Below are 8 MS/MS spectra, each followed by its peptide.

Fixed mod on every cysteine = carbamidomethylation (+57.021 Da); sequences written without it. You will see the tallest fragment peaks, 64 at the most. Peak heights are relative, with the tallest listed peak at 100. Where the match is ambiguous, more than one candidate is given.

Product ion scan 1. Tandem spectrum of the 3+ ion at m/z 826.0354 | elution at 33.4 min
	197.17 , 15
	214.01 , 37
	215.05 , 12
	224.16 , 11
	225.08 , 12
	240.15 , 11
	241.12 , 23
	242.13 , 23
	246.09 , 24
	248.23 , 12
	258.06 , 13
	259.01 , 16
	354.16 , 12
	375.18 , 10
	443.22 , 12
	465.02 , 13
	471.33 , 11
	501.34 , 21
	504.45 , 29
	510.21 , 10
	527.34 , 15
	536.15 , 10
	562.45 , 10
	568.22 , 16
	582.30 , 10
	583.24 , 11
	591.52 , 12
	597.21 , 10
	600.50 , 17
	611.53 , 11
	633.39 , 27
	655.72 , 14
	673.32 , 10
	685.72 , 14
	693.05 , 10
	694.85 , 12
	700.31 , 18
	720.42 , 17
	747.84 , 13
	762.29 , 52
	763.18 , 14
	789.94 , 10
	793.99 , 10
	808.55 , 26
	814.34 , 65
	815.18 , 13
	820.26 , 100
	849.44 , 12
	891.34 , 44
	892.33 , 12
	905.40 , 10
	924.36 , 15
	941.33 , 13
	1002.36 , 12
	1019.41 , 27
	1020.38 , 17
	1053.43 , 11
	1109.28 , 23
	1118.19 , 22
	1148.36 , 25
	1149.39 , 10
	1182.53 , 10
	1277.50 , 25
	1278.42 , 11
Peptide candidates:
#1 QLEEEKNSLQEQ[Deamidated]QEEEEEAR (85%)
#2 QLEEEKNSLQEQQ[Deamidated]EEEEEAR (10%)
Precursor error: -1.7 ppm
From protein: Myosin-10 (MYH10, P35580)
Assigned peaks (top candidate):
a2 214.01
b2-H2O 224.16
b2-NH3 225.08
y2 246.09
b3-NH3 354.16
y3 375.18
y8^2+ 510.21
b10^2+ 600.50
y5 633.39
b12-H2O^2+ 720.42
y6 762.29
y6 isotope 763.18
precursor-H2O^3+ 820.26
y7 891.34
y7 isotope 892.33
y15^2+ 924.36
y8-NH3 1002.36
y8 1019.41
y8 isotope 1020.38
y17^2+ or b9-H2O 1053.43
y18^2+ 1118.19
y9 1148.36
y9 isotope 1149.39
y10 1277.50
y10 isotope 1278.42

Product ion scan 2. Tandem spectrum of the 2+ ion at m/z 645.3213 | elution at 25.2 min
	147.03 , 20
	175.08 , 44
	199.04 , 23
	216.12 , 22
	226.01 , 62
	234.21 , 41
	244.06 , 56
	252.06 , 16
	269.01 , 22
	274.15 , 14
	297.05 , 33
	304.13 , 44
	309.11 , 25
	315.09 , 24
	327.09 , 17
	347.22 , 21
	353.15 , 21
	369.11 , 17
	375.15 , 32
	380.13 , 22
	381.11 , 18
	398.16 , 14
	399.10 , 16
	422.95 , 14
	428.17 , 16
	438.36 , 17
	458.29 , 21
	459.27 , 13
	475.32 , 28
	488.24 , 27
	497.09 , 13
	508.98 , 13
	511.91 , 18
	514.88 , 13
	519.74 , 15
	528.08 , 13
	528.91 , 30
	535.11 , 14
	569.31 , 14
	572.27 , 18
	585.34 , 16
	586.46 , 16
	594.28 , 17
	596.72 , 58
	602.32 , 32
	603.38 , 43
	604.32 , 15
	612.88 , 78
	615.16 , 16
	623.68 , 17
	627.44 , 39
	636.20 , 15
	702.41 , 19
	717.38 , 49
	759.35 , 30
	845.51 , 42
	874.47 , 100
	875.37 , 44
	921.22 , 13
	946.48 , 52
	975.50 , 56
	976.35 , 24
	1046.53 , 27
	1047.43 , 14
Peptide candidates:
#1 ENATN[Deamidated]GVQQLSK (99%)
Precursor error: +1.7 ppm
From protein: Chromodomain-helicase-DNA-binding protein 7 (CHD7, Q9P2D1)
Assigned peaks:
y1 147.03
a2 or y2-H2O 216.12
b2-H2O 226.01
y2 234.21
b2 244.06
b3-H2O 297.05
b3 315.09
y3 347.22
b4-H2O 398.16
b4-NH3 399.10
y4-NH3 458.29
y4 475.32
y9^2+ 488.24
y5-H2O 585.34
y5 603.38
y5 isotope 604.32
precursor-H2O^2+ 636.20
y6 702.41
y7 759.35
y8 874.47
y8 isotope 875.37
y9 975.50
y9 isotope 976.35
y10 1046.53
y10 isotope 1047.43

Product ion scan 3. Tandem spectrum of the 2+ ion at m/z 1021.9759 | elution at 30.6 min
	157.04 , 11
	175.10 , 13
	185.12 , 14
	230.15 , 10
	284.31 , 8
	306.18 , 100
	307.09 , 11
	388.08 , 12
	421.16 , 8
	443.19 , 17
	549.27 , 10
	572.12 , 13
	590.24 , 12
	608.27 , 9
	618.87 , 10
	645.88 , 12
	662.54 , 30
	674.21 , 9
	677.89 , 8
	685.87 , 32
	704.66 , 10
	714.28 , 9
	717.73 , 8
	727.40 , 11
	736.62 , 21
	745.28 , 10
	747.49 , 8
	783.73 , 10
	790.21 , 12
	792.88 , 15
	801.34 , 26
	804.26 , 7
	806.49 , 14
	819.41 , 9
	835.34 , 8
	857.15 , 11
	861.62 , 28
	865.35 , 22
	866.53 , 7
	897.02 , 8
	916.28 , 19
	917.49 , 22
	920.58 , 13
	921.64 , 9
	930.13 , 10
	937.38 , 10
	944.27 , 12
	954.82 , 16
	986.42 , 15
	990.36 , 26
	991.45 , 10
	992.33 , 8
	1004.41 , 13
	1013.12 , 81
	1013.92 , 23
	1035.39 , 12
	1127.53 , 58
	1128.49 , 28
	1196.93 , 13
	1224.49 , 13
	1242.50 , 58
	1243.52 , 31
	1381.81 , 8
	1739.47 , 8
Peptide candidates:
#1 ALEEETKN[Deamidated]HEAQIQDMR (98%)
Precursor error: -0.1 ppm
From protein: Myosin-10 (MYH10, P35580)
Assigned peaks:
y1-H2O or a2 157.04
y1 175.10
b2 185.12
y2 306.18
y3 421.16
b4 443.19
y4 549.27
b5 572.12
y11^2+ 685.87
y12-H2O^2+ 727.40
y12^2+ 736.62
b7 801.34
y14^2+ 865.35
b8 916.28
y15^2+ 930.13
y16^2+ 986.42
y8 990.36
y8 isotope 991.45
precursor-H2O^2+ 1013.12
b9-H2O 1035.39
y9 1127.53
y9 isotope 1128.49
y10-H2O 1224.49
y10 1242.50
y10 isotope 1243.52
b12 1381.81

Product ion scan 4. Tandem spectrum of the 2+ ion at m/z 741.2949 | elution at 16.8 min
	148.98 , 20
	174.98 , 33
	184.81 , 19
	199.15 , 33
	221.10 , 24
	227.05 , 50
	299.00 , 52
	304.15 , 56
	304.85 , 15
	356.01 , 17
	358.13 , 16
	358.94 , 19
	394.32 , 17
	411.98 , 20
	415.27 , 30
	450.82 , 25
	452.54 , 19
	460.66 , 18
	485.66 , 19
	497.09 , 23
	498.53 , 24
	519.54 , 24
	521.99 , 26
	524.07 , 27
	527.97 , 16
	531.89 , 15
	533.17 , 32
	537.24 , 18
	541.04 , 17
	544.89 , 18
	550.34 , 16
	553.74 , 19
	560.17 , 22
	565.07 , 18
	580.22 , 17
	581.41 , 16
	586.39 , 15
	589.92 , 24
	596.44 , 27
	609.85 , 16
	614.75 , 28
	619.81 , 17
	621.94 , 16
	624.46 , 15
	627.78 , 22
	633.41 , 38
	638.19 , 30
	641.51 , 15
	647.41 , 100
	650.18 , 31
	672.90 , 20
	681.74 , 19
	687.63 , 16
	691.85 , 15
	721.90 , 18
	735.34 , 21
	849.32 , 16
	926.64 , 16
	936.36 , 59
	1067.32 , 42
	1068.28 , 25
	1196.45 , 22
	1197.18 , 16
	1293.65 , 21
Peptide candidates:
#1 TSPEMSNSN[Deamidated]NDER (90%)
#2 TSPEMSNSNN[Deamidated]DER (5%)
Precursor error: +1.1 ppm
From protein: Telomere-associated protein RIF1 (RIF1, Q5UIP0)
Assigned peaks (top candidate):
y1 174.98
y2 304.15
b4 415.27
y4 533.17
b6 633.41
y11^2+ 647.41
y6 735.34
y7 849.32
y8 936.36
y9 1067.32
y9 isotope 1068.28
y10 1196.45
y11 1293.65

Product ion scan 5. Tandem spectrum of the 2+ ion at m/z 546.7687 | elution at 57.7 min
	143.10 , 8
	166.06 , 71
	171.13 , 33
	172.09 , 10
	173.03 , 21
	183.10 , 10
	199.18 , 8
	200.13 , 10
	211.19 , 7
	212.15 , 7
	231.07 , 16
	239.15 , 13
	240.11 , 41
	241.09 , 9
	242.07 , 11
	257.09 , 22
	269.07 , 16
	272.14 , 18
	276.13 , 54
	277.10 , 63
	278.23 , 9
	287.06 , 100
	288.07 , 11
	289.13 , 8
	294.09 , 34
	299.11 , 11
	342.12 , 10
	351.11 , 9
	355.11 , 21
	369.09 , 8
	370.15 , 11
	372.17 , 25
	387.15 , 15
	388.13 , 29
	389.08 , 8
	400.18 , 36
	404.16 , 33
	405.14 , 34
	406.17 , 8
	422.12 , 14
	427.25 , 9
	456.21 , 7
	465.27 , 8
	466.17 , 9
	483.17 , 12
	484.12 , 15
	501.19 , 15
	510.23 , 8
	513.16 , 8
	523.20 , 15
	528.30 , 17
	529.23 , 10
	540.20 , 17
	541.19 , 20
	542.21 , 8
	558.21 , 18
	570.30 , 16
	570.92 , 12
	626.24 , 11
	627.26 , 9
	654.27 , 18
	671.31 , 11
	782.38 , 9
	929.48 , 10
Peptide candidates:
#1 DGNITGIQQF (99%)
Precursor error: -1.7 ppm
From protein: Chromodomain-helicase-DNA-binding protein 8 (CHD8, Q9HCK8)
Termini: one end was not made by the enzyme
Assigned peaks:
y1 166.06
b2 173.03
b3-H2O 269.07
y2-H2O 276.13
y2-NH3 277.10
b3 287.06
y2 294.09
a4 372.17
b4 400.18
y3-H2O 404.16
y3-NH3 405.14
y3-NH3 isotope 406.17
y3 422.12
b5-H2O 483.17
b5-NH3 484.12
b5 501.19
b6-H2O 540.20
b6-NH3 541.19
b6-NH3 isotope 542.21
b6 558.21
b7-NH3 654.27
b7 671.31
b8-NH3 782.38

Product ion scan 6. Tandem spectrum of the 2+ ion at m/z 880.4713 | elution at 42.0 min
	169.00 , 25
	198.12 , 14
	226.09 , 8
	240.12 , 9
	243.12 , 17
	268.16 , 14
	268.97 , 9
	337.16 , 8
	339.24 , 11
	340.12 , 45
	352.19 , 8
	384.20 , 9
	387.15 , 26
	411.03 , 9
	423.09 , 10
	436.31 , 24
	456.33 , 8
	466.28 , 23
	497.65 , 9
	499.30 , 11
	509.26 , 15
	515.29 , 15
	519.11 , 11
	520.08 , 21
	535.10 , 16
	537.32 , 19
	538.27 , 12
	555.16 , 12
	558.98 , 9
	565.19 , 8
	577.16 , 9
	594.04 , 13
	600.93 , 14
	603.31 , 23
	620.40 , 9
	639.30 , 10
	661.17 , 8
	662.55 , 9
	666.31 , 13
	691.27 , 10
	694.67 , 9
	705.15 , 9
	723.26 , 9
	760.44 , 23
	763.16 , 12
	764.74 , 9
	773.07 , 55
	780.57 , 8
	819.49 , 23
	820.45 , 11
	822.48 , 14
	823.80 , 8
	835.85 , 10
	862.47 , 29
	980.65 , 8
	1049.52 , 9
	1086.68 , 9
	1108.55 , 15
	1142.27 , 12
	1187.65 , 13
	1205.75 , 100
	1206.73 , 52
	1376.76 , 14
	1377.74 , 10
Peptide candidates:
#1 GSAPAGNPGATGPPLKPAVT (90%)
Precursor error: +0.9 ppm
From protein: Chromodomain-helicase-DNA-binding protein 8 (CHD8, Q9HCK8)
Termini: one end was not made by the enzyme
Assigned peaks:
b3-H2O 198.12
b5 384.20
y4 387.15
b6-H2O 423.09
y5 515.29
b7 555.16
y13^2+ 603.31
b9-H2O 691.27
y17^2+ 773.07
y8 822.48
y9-NH3 862.47
y10 980.65
y12 1108.55
y13-H2O 1187.65
y13 1205.75
y13 isotope 1206.73
y15 1376.76
y15 isotope 1377.74

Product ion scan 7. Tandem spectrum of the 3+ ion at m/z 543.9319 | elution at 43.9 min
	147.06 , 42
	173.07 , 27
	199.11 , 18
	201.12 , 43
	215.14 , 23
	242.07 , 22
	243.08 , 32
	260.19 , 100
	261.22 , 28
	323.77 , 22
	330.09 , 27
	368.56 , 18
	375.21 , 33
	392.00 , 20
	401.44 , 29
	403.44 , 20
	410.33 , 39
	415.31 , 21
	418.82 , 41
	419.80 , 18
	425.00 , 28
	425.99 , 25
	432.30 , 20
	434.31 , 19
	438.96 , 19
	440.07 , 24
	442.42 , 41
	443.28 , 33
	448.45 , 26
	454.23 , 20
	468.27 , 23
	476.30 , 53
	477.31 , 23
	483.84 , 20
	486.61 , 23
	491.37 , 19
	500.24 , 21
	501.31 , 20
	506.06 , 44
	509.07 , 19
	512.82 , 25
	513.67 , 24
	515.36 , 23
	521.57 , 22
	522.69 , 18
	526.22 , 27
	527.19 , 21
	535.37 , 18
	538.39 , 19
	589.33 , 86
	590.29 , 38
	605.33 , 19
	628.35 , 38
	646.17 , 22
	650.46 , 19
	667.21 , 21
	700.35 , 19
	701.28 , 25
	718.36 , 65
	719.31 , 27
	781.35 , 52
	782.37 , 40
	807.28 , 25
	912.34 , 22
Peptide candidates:
#1 AQ[Deamidated]LHDTNMELTDLK (95%)
Precursor error: +1.4 ppm
From protein: Protein phosphatase 1 regulatory subunit 12A (PPP1R12A, O14974)
Assigned peaks:
y1 147.06
a2 173.07
b2 201.12
y2 260.19
y3 375.21
y4 476.30
y4 isotope 477.31
y5 589.33
b11^2+ 628.35
b6 667.21
y6-H2O 700.35
y6 718.36
y6 isotope 719.31
b7 781.35
b8 912.34

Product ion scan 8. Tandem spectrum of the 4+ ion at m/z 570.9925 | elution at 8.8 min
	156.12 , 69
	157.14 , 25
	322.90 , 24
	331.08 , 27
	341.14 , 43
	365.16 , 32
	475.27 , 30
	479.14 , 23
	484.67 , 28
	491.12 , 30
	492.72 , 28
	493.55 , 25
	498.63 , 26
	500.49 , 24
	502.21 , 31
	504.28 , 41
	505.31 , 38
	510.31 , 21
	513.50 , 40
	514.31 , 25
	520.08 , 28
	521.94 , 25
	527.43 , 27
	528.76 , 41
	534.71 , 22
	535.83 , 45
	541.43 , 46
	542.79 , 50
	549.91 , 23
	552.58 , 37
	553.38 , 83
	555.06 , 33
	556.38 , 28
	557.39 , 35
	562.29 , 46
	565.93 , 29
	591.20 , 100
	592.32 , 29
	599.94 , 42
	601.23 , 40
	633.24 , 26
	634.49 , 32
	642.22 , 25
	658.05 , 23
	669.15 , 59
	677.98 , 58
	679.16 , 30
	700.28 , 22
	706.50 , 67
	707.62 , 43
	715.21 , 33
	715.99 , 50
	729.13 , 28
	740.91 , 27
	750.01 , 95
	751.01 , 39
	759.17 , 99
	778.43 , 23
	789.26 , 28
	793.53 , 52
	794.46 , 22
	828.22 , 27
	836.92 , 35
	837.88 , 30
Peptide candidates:
#1 SGQSSRGEQHGSSSGSSSSYGQH (99%)
Precursor error: +0.9 ppm
From protein: Hornerin (HRNR, Q86YZ3)
Termini: one end was not made by the enzyme
Assigned peaks:
y1 156.12
y3 341.14
y10^2+ or y15^3+ 498.63
y4 504.28
b11^2+ 556.38
y5 591.20
y5 isotope 592.32
b12^2+ 599.94
b15^2+ 715.21
b16^2+ 759.17
b8 789.26

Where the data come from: The sample material stems from Homo sapiens. The sample: strain: iPSC-derived neural progenitor line GM8330-8; material: nuclear fraction; treatment: CHD8 immunoprecipitation (antibody NB100-60417, N-terminal); extract: co-immunoprecipitate, in-gel trypsin digest. Digest: trypsin. Recorded with HCD fragmentation (instrument: Orbitrap Fusion). Fragments were measured at unit resolution, so match them within 0.5 m/z.